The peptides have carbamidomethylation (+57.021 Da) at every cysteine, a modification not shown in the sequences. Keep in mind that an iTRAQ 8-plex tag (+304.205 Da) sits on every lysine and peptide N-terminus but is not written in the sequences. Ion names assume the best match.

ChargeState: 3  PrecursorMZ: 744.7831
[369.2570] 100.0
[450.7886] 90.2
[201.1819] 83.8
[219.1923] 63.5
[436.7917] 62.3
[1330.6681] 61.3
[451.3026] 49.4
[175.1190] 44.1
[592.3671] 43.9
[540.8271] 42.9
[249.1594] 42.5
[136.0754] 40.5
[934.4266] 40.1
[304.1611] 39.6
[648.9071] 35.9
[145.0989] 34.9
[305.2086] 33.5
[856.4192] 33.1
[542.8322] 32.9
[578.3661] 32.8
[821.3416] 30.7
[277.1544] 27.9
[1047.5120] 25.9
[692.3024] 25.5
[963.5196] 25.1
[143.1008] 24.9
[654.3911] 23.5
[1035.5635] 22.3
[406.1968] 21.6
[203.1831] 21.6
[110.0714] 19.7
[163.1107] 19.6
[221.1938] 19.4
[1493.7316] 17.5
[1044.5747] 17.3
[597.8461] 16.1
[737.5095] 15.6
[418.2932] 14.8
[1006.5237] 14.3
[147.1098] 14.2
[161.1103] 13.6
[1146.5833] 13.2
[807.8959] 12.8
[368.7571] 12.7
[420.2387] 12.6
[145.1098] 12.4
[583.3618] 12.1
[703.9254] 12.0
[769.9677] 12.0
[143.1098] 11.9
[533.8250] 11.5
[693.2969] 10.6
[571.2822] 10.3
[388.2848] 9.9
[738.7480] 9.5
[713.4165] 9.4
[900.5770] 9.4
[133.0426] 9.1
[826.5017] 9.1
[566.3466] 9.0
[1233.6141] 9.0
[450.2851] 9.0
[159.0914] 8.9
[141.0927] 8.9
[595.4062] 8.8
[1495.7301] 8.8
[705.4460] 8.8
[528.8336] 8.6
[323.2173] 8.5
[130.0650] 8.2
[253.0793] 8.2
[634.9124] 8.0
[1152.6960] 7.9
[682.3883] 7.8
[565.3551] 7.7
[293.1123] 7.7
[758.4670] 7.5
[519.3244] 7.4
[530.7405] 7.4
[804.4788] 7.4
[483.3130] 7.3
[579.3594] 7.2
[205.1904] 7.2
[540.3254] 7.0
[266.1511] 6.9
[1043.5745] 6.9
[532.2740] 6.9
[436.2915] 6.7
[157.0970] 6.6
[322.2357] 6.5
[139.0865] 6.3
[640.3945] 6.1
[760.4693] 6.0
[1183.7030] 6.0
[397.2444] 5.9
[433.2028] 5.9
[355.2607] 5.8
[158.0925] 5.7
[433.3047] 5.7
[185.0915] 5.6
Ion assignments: 420.2387 b1, 433.3047 y1-H2O, 483.3130 b3²⁺, 540.8271 b4²⁺, 566.3466 y2, 597.8461 b5²⁺, 654.3911 b6²⁺, 682.3883 y9-NH3²⁺, 703.9254 b7²⁺, 713.4165 y3, 760.4693 b8²⁺, 826.5017 y4, 1152.6960 y7
Interpretation: DKLN[Deamidated]NLVLFDK
ID confidence: moderate, 80%
Competing matches: none of these (very weak, 20%)
Precursor neutral mass: 2231.327 Da

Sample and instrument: The sample originates from Penaeus vannamei. Digested with trypsin. Acquisition was done on Q Exactive HF.